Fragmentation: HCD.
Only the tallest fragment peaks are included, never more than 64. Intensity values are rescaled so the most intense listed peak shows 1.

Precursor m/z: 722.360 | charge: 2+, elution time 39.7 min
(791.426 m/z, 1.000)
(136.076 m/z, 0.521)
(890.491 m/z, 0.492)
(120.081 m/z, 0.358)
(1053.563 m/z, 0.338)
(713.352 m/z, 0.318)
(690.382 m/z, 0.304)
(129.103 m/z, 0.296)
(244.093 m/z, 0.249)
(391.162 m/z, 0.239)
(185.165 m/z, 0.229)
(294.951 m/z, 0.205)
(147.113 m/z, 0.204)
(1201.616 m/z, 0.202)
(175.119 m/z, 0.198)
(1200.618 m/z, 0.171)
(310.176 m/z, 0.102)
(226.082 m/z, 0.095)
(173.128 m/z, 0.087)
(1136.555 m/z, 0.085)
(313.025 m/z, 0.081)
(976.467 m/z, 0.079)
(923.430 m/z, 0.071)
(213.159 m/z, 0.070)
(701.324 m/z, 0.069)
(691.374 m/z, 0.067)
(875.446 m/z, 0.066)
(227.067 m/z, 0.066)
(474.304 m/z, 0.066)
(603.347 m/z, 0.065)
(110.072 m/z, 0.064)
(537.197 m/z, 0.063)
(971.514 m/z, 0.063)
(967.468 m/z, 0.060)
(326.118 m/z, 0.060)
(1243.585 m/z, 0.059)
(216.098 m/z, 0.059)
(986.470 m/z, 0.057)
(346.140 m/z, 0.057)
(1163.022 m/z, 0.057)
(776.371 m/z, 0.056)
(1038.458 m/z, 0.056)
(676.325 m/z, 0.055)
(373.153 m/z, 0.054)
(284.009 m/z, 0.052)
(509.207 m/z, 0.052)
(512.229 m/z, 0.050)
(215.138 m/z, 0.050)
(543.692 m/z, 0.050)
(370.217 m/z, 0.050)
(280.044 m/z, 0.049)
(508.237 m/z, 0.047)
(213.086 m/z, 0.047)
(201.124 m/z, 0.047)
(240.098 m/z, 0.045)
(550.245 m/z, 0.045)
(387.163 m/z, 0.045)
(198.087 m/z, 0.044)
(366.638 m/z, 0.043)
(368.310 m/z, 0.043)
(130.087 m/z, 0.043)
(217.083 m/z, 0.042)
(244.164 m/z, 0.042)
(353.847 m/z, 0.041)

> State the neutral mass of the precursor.
1442.705 Da, obtained as 2 × (m/z − 1.00728).

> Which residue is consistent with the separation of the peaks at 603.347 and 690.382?
Measured gap 87.035 versus residue mass 87.032: a match to serine (S).

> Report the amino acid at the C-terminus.
R, that is, arginine.

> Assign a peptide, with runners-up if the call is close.
QDFYVTSETVVR, almost certain, 99%

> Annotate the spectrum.
y7 = 791.43, Y immonium = 136.08, y8 = 890.49, F immonium = 120.08, y9 = 1053.56, prec-H2O^2+ = 713.35, y6 = 690.38, b2 = 244.09, b3 = 391.16, y10 iso1 = 1201.62, y1 = 175.12, y10 = 1200.62, b2-H2O = 226.08, internal VT-CO = 173.13, b2-NH3 = 227.07, y4 = 474.30, y5 = 603.35, b4-NH3 = 537.20, a2 = 216.10, b3-H2O = 373.15, internal VT = 201.12, internal SE = 217.08

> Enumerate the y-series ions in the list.
y1, y4, y5, y6, y7, y8, y9 and y10.

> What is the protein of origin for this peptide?
Plasma serine protease inhibitor (SERPINA5, P05154), residues 221 to 232.

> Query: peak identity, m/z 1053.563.
m/z 1053.563 is labelled y9, which refers to the last 9 residues (YVTSETVVR), charge 1+.

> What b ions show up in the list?
b2 and b3.